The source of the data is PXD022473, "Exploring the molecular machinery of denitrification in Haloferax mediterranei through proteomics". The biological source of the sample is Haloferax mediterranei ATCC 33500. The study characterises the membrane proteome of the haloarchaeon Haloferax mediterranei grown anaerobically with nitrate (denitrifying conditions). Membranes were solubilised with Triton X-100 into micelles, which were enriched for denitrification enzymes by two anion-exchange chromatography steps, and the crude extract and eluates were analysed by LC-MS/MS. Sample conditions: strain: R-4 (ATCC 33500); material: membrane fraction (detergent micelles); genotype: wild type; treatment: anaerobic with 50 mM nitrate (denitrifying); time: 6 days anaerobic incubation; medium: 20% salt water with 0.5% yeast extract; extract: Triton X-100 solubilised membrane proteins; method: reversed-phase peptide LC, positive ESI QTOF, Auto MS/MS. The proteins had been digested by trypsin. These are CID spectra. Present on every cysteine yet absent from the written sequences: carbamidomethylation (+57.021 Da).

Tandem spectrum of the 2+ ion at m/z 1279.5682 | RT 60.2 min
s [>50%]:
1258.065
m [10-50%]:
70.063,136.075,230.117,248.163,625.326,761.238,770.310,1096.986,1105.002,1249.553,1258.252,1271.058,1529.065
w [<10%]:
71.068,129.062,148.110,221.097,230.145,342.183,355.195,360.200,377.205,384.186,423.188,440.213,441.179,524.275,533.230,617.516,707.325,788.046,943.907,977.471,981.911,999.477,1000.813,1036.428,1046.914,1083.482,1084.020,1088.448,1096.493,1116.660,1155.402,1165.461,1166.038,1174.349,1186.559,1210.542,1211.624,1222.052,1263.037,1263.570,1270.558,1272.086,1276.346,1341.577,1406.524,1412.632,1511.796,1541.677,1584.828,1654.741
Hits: no peptide assigned
Observed mass: 2557.122 Da